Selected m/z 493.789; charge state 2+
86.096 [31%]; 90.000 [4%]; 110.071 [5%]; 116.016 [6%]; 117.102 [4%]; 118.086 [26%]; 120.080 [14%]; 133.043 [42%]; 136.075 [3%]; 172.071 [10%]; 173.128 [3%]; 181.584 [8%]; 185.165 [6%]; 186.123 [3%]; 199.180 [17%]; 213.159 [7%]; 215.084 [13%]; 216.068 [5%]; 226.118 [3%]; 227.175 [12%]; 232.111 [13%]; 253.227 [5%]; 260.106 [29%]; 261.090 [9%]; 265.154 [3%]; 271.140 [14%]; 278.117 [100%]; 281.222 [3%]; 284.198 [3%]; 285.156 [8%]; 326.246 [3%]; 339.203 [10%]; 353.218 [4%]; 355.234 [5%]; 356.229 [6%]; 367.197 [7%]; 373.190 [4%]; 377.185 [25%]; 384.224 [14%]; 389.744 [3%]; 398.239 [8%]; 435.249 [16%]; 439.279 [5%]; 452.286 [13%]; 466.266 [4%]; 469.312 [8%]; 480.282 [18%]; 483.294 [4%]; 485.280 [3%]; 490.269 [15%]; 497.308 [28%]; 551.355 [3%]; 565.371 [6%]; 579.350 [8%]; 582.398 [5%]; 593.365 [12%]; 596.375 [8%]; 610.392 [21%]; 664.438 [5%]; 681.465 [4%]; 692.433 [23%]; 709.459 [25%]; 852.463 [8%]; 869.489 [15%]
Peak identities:
278.117 y2
133.043 imm(C(cam))
86.096 imm(L/I)
260.106 y2-H2O
497.308 b5
118.086 y1
377.185 y3
709.459 b7
692.433 b7-NH3
610.392 b6
480.282 b5-NH3
199.180 a2
490.269 y4
869.489 b8
271.140 int GNV
384.224 int LGNV
593.365 b6-NH3
227.175 b2
172.071 int GN
469.312 a5
398.239 b4
852.463 b8-NH3
285.156 int LGN
213.159 int VL
185.165 int VL-CO
582.398 a6
373.190 int LVC[Carbamidomethyl]
681.465 a7
485.280 precursor-NH3 2+
284.198 b3
Possible sequences:
1) LLGNVLVC[Carbamidomethyl]V (confidence 95%)
Calculated monoisotopic mass: 985.5630 Da
Explained intensity: 72%
Cleavages seen: 7 of 8
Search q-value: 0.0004
Specificity: one end was not made by the enzyme

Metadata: Organism(s): Homo sapiens. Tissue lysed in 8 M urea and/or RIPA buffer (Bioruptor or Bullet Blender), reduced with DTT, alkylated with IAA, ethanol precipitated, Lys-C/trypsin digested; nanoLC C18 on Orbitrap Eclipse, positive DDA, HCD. Sample conditions: material: sural nerve tissue, fresh frozen; extract: RIPA buffer, Bullet Blender. The digesting enzyme was trypsin. The instrument was Orbitrap Eclipse, and the fragmentation method was HCD.